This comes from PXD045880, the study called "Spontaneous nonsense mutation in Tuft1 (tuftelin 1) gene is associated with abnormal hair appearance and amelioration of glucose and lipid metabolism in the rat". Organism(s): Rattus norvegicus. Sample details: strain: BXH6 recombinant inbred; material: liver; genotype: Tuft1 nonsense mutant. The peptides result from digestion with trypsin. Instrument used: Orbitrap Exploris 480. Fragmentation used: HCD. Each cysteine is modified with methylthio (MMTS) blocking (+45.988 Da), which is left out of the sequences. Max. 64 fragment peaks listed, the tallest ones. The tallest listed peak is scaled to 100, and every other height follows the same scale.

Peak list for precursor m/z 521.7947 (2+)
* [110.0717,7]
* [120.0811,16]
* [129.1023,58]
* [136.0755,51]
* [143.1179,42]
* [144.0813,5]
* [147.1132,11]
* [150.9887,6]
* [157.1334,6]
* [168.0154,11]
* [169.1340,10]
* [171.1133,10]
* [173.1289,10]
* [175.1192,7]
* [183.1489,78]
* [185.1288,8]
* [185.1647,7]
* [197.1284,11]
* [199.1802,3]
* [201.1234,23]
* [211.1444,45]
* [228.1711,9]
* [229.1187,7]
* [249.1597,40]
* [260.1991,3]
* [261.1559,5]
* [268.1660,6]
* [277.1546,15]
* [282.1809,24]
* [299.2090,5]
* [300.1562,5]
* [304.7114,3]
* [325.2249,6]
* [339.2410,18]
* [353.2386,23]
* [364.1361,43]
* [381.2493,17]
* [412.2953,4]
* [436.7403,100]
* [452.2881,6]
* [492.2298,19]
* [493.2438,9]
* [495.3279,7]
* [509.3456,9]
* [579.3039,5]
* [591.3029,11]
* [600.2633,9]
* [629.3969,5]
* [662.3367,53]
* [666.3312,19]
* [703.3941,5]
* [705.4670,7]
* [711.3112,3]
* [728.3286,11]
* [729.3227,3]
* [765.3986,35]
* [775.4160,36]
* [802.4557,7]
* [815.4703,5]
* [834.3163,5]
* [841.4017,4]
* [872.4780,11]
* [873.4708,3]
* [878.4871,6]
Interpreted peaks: 143.12 a2 | 168.02 y1 | 171.11 b2 | 268.17 b3 | 282.18 int(PLA) | 299.21 int(AVK) | 325.22 int(VKP) | 364.14 y3 | 381.25 b4 | 412.30 int(LAVK) | 436.74 y8(2+) | 452.29 b5 | 492.23 y4 | 509.35 int(PLAVK) | 591.30 y5 | 662.34 y6 | 775.42 y7 | 872.48 y8
Candidate peptides:
- GLPLAVKPVC [firm]
Elemental formula: C47H83N11O11S2
Intensity explained: 39%
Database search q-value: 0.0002
Neutral mass: 1041.575 Da
Residues the ladder does not order: G1-L2, P8-V9